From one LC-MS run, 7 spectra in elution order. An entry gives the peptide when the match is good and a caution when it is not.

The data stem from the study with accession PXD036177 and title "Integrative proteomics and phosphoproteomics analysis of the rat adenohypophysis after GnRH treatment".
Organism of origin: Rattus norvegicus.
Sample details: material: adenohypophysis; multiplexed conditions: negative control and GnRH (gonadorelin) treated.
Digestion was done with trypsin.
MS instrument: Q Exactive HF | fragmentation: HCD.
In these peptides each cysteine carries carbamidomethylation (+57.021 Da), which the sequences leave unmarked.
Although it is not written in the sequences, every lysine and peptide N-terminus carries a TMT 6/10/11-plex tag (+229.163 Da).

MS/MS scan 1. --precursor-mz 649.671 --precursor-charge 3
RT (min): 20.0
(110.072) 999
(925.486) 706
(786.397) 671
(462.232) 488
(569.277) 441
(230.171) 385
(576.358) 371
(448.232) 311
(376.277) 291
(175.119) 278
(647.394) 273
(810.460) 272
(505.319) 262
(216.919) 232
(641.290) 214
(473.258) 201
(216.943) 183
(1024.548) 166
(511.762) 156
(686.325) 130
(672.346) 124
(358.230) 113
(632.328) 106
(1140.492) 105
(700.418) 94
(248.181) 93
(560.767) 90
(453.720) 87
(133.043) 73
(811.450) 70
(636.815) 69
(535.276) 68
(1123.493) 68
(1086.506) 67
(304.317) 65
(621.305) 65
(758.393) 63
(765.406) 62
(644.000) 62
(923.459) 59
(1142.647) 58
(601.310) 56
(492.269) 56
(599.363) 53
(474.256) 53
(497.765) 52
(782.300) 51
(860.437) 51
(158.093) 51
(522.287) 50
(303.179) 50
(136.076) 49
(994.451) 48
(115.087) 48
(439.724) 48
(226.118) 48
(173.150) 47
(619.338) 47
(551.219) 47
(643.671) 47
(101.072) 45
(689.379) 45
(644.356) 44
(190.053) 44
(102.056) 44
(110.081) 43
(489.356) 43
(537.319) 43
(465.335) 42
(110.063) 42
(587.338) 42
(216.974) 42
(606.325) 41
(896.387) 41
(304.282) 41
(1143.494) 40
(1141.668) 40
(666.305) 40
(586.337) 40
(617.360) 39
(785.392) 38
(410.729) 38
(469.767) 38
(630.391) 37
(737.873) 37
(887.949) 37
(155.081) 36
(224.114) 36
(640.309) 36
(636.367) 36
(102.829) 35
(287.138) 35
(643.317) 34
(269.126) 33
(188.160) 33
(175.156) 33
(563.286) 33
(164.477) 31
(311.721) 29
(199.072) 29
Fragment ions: 376.277: y1 +K; 505.319: y2 +E; 576.358: y3 +A; 647.394: y4 +A; 810.460: y5 +Y; 925.486: y6 +D; 1024.548: y7 +V; 737.873: y12^2; 358.230: b1 +Q; 473.258: b2 +N[Deamidated]; 601.310: b4 +GA; 672.346: b5 +A; 786.397: b6 +N; 923.459: b7 +H; 462.232: b7^2; 511.762: b8^2 +V; 569.277: b9^2 +D; 686.325: b11^2 +YA; 453.720: b7-NH3^2; 560.767: b9-NH3^2; 644.356: a5; 643.671: p-H2O^3; 644.000: p-NH3^3; 101.072: imm Q; 102.056: imm E; 110.072: imm H; 136.076: imm Y; 230.171: whole tag
Best candidate: QN[Deamidated]GAANHVDYAAEK
ID confidence: very strong, 99%
Calculated monoisotopic mass: 1945.9899 Da | Cleavages seen: 12 of 13 | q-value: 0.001

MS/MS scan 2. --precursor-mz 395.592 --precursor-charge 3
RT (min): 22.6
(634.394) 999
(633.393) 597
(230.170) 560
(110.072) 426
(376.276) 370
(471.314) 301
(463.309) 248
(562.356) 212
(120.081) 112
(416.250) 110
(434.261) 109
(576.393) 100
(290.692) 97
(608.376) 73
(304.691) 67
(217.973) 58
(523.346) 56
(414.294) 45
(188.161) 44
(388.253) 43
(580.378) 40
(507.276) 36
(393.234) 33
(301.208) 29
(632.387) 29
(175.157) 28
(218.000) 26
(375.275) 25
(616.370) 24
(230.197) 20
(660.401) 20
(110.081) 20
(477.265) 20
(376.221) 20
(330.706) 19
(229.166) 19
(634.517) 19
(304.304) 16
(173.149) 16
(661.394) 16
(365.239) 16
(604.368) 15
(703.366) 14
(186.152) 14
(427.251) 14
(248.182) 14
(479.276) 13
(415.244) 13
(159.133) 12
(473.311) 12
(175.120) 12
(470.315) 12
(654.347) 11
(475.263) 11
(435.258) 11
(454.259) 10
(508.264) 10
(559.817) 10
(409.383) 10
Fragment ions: 376.276: y1 +K; 463.309: y2 +S; 576.393: y3 +L; 301.208: b1 +A; 414.294: b2 +L; 471.314: b3 +G; 608.376: b4 +H; 304.691: b4^2; 580.378: a4; 110.072: imm H; 230.170: whole tag
Best candidate: ALGHLSK at M+1
ID confidence: very strong, 98%
Calculated monoisotopic mass: 1182.7490 Da | Cleavages seen: 6 of 6 | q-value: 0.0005

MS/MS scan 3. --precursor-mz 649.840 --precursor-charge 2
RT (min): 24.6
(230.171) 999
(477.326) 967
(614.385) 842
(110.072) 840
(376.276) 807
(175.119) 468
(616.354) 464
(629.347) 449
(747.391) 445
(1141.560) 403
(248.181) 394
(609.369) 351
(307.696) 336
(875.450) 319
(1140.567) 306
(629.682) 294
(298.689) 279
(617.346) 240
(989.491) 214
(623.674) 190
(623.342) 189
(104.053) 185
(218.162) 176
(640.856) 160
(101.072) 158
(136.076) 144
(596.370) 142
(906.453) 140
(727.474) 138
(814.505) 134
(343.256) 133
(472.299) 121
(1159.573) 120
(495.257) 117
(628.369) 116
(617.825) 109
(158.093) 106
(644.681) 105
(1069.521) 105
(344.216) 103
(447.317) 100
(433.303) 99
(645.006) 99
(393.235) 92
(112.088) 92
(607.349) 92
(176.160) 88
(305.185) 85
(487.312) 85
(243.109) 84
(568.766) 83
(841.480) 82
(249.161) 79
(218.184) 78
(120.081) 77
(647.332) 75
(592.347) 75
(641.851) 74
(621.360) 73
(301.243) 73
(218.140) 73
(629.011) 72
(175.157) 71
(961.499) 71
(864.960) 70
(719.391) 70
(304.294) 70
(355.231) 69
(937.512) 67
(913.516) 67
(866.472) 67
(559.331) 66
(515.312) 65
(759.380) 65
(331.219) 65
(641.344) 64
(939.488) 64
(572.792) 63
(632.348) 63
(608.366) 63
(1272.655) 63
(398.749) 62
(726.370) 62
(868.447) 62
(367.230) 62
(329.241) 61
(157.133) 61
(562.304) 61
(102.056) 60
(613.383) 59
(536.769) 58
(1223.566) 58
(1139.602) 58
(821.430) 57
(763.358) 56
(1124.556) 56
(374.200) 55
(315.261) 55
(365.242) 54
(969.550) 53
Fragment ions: 175.119: y1 +R; 759.380: y8; 906.453: y9 +F; 393.235: b1 +Y; 726.370: b4 +FGE; 868.447: b6 +AA; 939.488: b7 +A; 1124.556: b9 +QG; 158.093: y1-NH3; 365.242: a1; 101.072: imm Q; 102.056: imm E; 112.088: imm R-NH3; 120.081: imm F; 136.076: imm Y; 230.171: whole tag
Best candidate: YFGEAAAQGR
ID confidence: moderate, 75%

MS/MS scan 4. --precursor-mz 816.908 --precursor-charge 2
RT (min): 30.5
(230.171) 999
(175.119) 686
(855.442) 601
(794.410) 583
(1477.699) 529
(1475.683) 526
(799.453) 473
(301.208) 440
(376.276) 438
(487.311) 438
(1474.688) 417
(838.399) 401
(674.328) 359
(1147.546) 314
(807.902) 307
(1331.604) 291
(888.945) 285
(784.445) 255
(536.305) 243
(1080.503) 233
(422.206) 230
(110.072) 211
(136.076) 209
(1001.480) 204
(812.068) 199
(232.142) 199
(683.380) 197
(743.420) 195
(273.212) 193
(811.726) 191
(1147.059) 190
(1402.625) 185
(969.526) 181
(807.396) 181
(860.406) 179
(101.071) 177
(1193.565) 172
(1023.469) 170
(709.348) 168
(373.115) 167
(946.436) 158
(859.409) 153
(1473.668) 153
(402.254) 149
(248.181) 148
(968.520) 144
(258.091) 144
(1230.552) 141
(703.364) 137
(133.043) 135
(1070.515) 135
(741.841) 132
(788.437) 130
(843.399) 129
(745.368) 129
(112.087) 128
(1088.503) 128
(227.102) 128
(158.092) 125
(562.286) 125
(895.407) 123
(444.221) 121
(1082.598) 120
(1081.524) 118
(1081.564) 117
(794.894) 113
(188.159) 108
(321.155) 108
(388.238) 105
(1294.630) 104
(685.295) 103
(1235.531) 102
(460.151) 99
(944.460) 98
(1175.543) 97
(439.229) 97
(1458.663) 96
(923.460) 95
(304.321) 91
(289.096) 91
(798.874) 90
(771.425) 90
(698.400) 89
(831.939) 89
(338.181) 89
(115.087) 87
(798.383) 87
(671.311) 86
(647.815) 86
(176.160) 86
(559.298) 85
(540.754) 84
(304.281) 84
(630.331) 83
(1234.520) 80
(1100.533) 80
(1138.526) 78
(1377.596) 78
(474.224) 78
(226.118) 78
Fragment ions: 175.119: y1 +R; 338.181: y2 +Y; 439.229: y3 +T; 794.410: y7; 923.460: y8 +E; 1070.515: y9 +F; 1230.552: y10 +C; 1331.604: y11 +T; 301.208: b1 +A; 402.254: b2 +T; 562.286: b3 +C; 709.348: b4 +F; 838.399: b5 +E; 895.407: b6 +G; 1023.469: b7 +Q; 1080.503: b8 +G; 1193.565: b9 +I; 1294.630: b10 +T; 158.092: y1-NH3; 321.155: y2-NH3; 422.206: y3-NH3; 273.212: a1; 807.396: p-H2O^2; 807.902: p-NH3^2; 101.071: imm Q; 112.087: imm R-NH3; 133.043: imm C(cam); 136.076: imm Y; 230.171: whole tag
Best candidate: ATCFEGQGITYR at M+1
ID confidence: very strong, 99%
Calculated monoisotopic mass: 1630.7976 Da | Cleavages seen: 11 of 11 | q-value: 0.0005

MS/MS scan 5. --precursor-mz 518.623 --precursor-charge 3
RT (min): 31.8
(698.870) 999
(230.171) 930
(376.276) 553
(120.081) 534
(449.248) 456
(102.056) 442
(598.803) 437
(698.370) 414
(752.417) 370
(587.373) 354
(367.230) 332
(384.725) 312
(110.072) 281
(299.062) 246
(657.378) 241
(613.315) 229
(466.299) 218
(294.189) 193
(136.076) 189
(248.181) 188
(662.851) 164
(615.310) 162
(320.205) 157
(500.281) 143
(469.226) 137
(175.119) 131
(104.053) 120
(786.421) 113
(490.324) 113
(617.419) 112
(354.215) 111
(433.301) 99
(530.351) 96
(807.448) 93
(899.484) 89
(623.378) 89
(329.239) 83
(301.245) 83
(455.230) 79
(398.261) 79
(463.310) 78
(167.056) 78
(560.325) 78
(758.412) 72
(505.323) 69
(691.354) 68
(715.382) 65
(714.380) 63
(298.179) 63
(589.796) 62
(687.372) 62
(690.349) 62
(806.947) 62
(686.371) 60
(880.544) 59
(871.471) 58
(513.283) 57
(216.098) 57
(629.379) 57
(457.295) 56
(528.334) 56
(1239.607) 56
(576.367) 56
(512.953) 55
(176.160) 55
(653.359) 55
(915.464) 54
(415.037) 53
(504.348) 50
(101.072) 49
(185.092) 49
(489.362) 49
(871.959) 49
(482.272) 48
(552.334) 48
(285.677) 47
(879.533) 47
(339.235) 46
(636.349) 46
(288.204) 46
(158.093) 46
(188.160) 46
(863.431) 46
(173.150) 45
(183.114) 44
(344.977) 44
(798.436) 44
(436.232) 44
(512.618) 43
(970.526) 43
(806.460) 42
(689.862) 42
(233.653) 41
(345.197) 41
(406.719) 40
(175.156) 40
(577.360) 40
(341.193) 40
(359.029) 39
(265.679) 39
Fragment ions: 376.276: y1 +K; 617.419: y3 +LQ; 384.725: y4^2 +E[Cation:Na]; 449.248: y5^2 +E; 613.315: y9^2; 329.239: b1 +V; 457.295: b3 +GA; 528.334: b4 +A; 657.378: b5 +E; 786.421: b6 +E; 301.245: a1; 629.379: a5; 512.618: p-H2O^3; 512.953: p-NH3^3; 101.072: imm Q; 102.056: imm E; 230.171: whole tag; 513.283: p-NH3^3 M+1
Best candidate: VGAAEEELQK with a sodium ion in place of a proton (+21.982 Da); the site is not settled
ID confidence: strong, 90%

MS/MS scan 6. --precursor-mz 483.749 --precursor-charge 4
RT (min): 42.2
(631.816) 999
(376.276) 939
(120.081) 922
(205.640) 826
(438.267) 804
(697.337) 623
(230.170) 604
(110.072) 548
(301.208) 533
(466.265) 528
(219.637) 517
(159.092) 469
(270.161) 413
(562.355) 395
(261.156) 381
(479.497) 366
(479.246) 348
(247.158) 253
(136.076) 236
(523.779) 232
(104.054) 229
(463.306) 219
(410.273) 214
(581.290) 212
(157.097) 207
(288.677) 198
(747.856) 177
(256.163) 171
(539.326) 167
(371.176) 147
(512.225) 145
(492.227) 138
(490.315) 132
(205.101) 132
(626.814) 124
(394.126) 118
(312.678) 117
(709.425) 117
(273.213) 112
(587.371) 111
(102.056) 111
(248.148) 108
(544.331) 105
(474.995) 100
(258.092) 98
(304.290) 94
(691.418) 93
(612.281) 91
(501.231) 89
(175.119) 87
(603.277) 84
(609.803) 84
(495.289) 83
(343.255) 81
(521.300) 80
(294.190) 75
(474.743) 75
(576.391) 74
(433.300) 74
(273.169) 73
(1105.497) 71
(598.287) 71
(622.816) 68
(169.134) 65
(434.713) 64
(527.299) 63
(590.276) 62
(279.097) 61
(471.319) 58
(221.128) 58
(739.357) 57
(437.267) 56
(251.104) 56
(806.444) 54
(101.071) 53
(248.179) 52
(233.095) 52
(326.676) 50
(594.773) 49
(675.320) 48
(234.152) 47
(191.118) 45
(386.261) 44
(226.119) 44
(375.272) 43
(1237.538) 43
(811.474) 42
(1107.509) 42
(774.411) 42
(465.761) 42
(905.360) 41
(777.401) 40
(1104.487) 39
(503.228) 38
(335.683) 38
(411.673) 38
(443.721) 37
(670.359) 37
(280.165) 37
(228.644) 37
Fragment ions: 376.276: y1 +K; 562.355: y2 +W; 709.425: y3 +F; 523.779: y6^2 +D[Cation:Na]VT; 581.290: y7^2 +D; 631.816: y8^2 +T; 697.337: y9^2 +M; 747.856: y10^2 +T; 301.208: b1 +A; 438.267: b2 +H; 219.637: b2^2; 270.161: b3^2 +T; 670.359: b4 +M; 335.683: b4^2; 443.721: b6^2 +TD; 512.225: b7^2 +D[Cation:Na]; 612.281: b9^2 +VT; 273.169: y2-NH3^2; 691.418: y3-H2O; 622.816: y8-H2O^2; 521.300: b3-H2O; 261.156: b3-H2O^2; 326.676: b4-H2O^2; 434.713: b6-H2O^2; 603.277: b9-H2O^2; 273.213: a1; 410.273: a2; 479.246: p-H2O^4; 479.497: p-NH3^4; 205.101: int TM-CO; 233.095: int TM; 104.054: imm M; 110.072: imm H; 120.081: imm F; 159.092: imm W; 230.170: whole tag
Best candidate: AHTMTDDVTFWK + a sodium ion in place of a proton (+21.982 Da) (site open)
ID confidence: strong, 90%

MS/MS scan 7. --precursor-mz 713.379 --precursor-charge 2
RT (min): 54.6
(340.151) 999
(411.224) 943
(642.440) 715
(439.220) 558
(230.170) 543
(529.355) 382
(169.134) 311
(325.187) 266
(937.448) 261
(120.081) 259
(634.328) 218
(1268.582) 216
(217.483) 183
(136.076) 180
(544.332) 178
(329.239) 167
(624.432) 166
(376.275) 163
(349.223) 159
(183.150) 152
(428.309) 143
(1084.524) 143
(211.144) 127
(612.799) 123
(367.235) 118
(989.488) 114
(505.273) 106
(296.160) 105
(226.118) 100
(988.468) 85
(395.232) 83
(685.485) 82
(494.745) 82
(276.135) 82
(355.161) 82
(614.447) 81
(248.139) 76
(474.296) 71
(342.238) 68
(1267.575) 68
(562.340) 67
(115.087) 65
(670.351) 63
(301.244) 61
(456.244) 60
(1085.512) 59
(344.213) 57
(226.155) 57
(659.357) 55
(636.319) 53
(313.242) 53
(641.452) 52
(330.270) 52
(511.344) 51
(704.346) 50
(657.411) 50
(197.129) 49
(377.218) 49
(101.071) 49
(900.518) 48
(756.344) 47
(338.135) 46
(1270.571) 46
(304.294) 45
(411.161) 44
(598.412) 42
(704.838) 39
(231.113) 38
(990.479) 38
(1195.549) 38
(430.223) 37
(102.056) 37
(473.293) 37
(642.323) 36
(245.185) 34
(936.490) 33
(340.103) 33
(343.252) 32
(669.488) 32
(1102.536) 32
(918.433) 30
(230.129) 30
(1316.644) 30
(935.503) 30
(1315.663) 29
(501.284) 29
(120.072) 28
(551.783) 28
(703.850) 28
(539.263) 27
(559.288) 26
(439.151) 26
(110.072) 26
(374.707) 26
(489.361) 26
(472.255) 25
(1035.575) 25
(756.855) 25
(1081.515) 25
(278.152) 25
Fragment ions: 245.185: y2 +IL; 342.238: y3 +P; 344.213: b1 +N; 544.332: b3 +LS; 659.357: b4 +D; 937.448: b6 +YD; 1084.524: b7 +F; 642.323: b4-NH3; 120.081: imm F; 136.076: imm Y; 230.170: whole tag
Best candidate: NLSDYDFPIL
ID confidence: weak, 55%